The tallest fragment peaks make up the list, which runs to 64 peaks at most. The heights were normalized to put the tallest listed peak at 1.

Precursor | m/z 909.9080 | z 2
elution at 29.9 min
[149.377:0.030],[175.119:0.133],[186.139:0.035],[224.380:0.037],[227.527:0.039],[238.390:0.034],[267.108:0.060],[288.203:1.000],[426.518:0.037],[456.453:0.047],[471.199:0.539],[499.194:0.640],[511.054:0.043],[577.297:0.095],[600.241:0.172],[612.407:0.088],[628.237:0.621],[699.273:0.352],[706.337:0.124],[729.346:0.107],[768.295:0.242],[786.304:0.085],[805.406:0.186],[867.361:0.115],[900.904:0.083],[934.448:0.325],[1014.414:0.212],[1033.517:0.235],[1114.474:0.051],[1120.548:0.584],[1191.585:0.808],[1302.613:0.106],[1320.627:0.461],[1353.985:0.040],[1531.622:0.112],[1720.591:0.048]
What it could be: {"(pyro)-QSYHEASVEVESSDIR": "99%"}
Molecular formula: C76H115N21O31
Matched intensity: 93%
Bonds covered: 11 of 15
From protein: Saccharopine dehydrogenase [NAD(+), L-lysine-forming] (Fjoh_4787, A5FAH7)
Location: 29-44
Protein's organism: Flavobacterium johnsoniae
Residues the ladder does not order: Q1-Y3, S12-D14
Ions assigned:
[149.377:0.030] "?",[175.119:0.133] "y_1+",[186.139:0.035] "?",[224.380:0.037] "?",[227.527:0.039] "?",[238.390:0.034] "?",[267.108:0.060] "int HE",[288.203:1.000] "y_2+",[426.518:0.037] "?",[456.453:0.047] "?",[471.199:0.539] "a_4+",[499.194:0.640] "b_4+",[511.054:0.043] "?",[577.297:0.095] "y_5+",[600.241:0.172] "a_5+",[612.407:0.088] "?",[628.237:0.621] "b_5+",[699.273:0.352] "b_6+",[706.337:0.124] "y_6+",[729.346:0.107] "y_13++",[768.295:0.242] "b_7-H2O+",[786.304:0.085] "b_7+",[805.406:0.186] "y_7+",[867.361:0.115] "b_8-H2O+",[900.904:0.083] "parent-H2O++",[934.448:0.325] "y_8+",[1014.414:0.212] "b_9+",[1033.517:0.235] "y_9+",[1114.474:0.051] "?",[1120.548:0.584] "y_10+",[1191.585:0.808] "y_11+",[1302.613:0.106] "y_12-H2O+",[1320.627:0.461] "y_12+",[1353.985:0.040] "?",[1531.622:0.112] "b_14+",[1720.591:0.048] "?"

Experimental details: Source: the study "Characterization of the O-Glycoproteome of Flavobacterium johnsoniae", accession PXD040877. The sample analysed here came from Flavobacterium johnsoniae UW101. Sample conditions: strain: UW101; extract: SDS-PAGE gel bands, trypsin digest. The digest was prepared with trypsin. Mass spectrometer: Orbitrap Fusion Lumos.